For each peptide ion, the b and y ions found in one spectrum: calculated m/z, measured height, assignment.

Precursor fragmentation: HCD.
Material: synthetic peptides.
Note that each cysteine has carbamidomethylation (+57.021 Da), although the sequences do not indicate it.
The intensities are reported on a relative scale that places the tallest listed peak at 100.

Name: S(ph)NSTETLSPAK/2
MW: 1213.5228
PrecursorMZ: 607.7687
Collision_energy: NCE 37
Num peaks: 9
147.113 82 y1+
218.150 18 y2+
315.203 100 y3+
402.235 67 y4+
515.319 14 y5+
616.366 39 y6+
745.409 36 y7+
846.457 26 y8+
933.489 9 y9+

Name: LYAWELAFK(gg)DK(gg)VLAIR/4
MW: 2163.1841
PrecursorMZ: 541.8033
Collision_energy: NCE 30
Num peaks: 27
175.119 21 y1+
236.666 3 y4++
277.155 31 b2+
288.203 18 y2+
348.192 14 b3+
359.240 55 y3+
407.269 6 y6++
463.605 2 y10+++
464.782 10 y7++
472.324 100 y4+
534.271 5 b4+
571.393 32 y5+
585.851 46 y8++
606.340 5 y13+++
659.385 99 y9++
663.314 33 b5+
684.374 5 y15+++
694.904 79 y10++
751.446 47 y11++
776.398 12 b6+
813.531 11 y6+
815.967 37 y12++
847.435 8 b7+
909.007 13 y13++
928.557 26 y7+
944.526 2 y14++
1170.695 4 y8+

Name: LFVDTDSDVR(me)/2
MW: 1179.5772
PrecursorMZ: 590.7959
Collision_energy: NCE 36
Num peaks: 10
189.135 16 y1+
261.160 50 b2+
288.203 100 y2+
403.230 2 y3+
490.262 23 y4+
605.289 11 y5+
706.337 40 y6+
821.364 66 y7+
920.432 66 y8+
1067.500 9 y9+

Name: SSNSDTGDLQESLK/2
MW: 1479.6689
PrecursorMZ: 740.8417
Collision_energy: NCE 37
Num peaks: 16
147.113 55 y1+
175.071 52 b2+
260.197 29 y2+
289.114 20 b3+
347.229 87 y3+
376.146 12 b4+
476.271 76 y4+
491.173 2 b5+
604.330 44 y5+
717.414 74 y6+
832.441 30 y7+
889.463 100 y8+
990.510 84 y9+
1105.537 48 y10+
1192.569 34 y11+
1306.612 5 y12+

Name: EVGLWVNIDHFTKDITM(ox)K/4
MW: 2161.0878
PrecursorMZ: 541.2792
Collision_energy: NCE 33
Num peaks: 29
147.113 12 y1+
229.118 14 b2+
294.148 17 y2+
379.530 2 y9+++
395.196 17 y3+
399.224 2 b4+
426.728 2 y7++
455.567 1 y11+++
493.582 5 y12+++
500.263 2 y8++
508.280 16 y4+
526.605 8 y13+++
552.279 1 b14+++
568.792 36 y9++
585.303 8 b5+
588.631 8 y14+++
623.307 16 y5+
626.306 28 y10++
655.830 3 b11++
682.848 26 y11++
739.869 100 y12++
751.402 5 y6+
789.403 61 y13++
827.915 2 b14++
852.450 17 y7+
882.443 17 y14++
999.518 10 y8+
1136.577 3 y9+
1251.604 3 y10+

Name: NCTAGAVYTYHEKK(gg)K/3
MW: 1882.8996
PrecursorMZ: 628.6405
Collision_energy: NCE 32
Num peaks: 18
147.113 13 y1+
275.081 51 b2+
376.129 5 b3+
473.759 6 y6++
517.346 7 y3+
524.283 11 y7++
605.814 35 y8++
646.388 12 y4+
655.349 32 y9++
690.867 15 y10++
719.378 100 y11++
754.896 74 y12++
783.447 28 y5+
805.420 64 y13++
946.510 24 y6+
1047.558 36 y7+
1210.621 35 y8+
1309.690 9 y9+

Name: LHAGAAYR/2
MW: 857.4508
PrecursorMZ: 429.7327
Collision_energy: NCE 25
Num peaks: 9
175.119 3 y1+
251.150 60 b2+
322.187 13 b3+
373.191 76 y7++
409.219 2 y3+
480.257 2 y4+
537.278 26 y5+
608.315 100 y6+
745.374 2 y7+

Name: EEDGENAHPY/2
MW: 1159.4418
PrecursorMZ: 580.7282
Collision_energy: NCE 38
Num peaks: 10
182.081 3 y1+
259.092 11 b2+
279.134 100 y2+
416.193 27 y3+
487.230 10 y4+
601.273 33 y5+
730.315 9 y6+
787.337 20 y7+
902.364 23 y8+
1031.406 2 y9+

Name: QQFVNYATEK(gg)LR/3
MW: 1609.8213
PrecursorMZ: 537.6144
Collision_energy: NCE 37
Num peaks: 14
175.119 18 y1+
257.124 10 b2+
288.203 15 y2+
380.719 3 y5++
404.193 8 b3+
503.261 6 b4+
530.341 37 y3+
617.304 17 b5+
659.383 41 y4+
760.431 100 y5+
780.367 2 b6+
831.468 38 y6+
994.532 11 y7+
1108.575 8 y8+